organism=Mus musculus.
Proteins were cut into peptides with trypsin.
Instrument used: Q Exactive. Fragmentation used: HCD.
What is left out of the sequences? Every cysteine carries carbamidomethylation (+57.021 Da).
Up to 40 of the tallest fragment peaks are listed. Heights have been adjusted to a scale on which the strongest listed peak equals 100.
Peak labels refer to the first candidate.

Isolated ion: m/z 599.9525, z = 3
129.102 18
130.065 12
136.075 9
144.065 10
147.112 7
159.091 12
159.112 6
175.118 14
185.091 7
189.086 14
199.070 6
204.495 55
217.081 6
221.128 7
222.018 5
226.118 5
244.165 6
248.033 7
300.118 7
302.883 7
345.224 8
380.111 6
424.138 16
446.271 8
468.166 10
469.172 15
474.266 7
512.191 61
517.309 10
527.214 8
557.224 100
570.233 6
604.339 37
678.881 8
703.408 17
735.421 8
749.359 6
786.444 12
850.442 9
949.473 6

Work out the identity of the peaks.
175.118 y1, 345.224 y3, 446.271 y4, 517.309 y5, 604.339 y6, 703.408 y7, 850.442 y8, 217.081 b2, 786.444 y8-64, 199.070 b2-18, 300.118 b3-18, 189.086 a2, 159.091 imm(W)

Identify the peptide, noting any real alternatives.
DTTTTNWQM(ox)VSATVAR [0.99]

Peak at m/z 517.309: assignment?
m/z 517.309, ion y5, the last 5 residues (ATVAR), charge 1+.

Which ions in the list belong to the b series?
b2.

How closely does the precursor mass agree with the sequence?
The error is -0.4 ppm, given a calculated m/z of 599.9527.